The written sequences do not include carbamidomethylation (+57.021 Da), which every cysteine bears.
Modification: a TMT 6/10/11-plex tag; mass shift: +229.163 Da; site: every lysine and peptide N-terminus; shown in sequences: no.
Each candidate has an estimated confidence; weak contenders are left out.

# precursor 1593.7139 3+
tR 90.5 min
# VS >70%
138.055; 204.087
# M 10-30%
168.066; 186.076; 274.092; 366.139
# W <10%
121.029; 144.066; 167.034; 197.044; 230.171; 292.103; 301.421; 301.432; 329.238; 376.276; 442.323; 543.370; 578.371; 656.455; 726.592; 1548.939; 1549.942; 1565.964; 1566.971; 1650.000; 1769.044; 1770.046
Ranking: {"VLTLANFTTK with an N-glycan of about 3211 Da, composition not settled, taking the precursor as the M+2 isotope peak": "fairly high, 90%"}
Precursor neutral mass: 4778.120 Da
Ions assigned:
  138.06 HexNAc fragment oxonium
  144.07 HexNAc fragment oxonium
  168.07 HexNAc-2H2O oxonium
  186.08 HexNAc-H2O oxonium
  204.09 HexNAc oxonium
  230.17 intact tag
  274.09 NeuAc-H2O oxonium
  292.10 NeuAc oxonium
  329.24 b1
  366.14 HexHexNAc oxonium
  376.28 y1
  442.32 b2
  543.37 b3
  578.37 y3
  656.46 b4
  1565.96 Y0
  1566.97 Y0 M+1
  1769.04 Y1
  1770.05 Y1 M+1

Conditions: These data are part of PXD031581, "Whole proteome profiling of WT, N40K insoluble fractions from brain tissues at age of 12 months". The sample material stems from Mus musculus. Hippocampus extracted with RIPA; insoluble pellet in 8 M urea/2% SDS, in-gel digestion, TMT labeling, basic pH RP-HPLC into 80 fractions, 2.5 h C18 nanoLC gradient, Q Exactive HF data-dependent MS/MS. Recorded for this sample: run type: fraction series; material: hippocampus; time: 12 months of age; extract: RIPA-insoluble fraction (8 M urea, 2% SDS); tmt mix: wild type and N40K transgenic; fraction: 25. Protease used: trypsin. Instrument = Q Exactive HF; fragmentation = HCD.